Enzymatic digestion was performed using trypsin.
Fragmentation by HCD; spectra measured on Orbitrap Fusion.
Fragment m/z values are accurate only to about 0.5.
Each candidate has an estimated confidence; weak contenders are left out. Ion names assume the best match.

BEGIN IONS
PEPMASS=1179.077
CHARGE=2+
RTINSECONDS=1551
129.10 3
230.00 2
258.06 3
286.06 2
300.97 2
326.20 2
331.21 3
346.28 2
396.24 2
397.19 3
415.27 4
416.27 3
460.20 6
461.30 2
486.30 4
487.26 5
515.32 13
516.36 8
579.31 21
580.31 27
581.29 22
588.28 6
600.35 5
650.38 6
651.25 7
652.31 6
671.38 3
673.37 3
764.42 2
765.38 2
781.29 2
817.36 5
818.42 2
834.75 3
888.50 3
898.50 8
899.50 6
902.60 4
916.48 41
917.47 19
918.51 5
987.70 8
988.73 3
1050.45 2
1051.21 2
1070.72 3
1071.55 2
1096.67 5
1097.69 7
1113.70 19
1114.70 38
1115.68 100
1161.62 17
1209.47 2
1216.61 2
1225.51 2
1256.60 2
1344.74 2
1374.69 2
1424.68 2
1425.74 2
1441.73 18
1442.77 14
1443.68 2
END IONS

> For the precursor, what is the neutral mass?
Taking the proton mass 1.00728 off the m/z and then multiplying by 2 gives 2356.139 Da.

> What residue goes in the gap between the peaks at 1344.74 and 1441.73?
Gap: 96.99 | Match: proline (P) | Residue mass: 97.05

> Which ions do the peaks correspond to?
916.48 -> b8 | 917.47 -> b8 iso1 | 1441.73 -> y14 | 1442.77 -> y14 iso1 | 898.50 -> b8-H2O | 588.28 -> b5 | 460.20 -> y4 | 487.26 -> b4 | 817.36 -> b7 | 902.60 -> y8 | 673.37 -> y6 | 888.50 -> a8 | 671.38 -> b6-H2O | 129.10 -> y1-H2O | 258.06 -> b2 | 1424.68 -> y14-NH3 | 818.42 -> b7 iso1 | 1344.74 -> y13 | 461.30 -> y4 iso1 | 346.28 -> y3 | 1256.60 -> b12 | 1425.74 -> y14-NH3 iso1 | 1216.61 -> y11

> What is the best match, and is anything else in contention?
AWNDTTKVPGADAQTQNVNQAK
Match confidence: 0.99

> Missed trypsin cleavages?
The number of missed sites is 1: after K7.

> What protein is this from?
Melanoma-associated antigen D1 (Maged1, Q9QYH6), residues 182 to 203.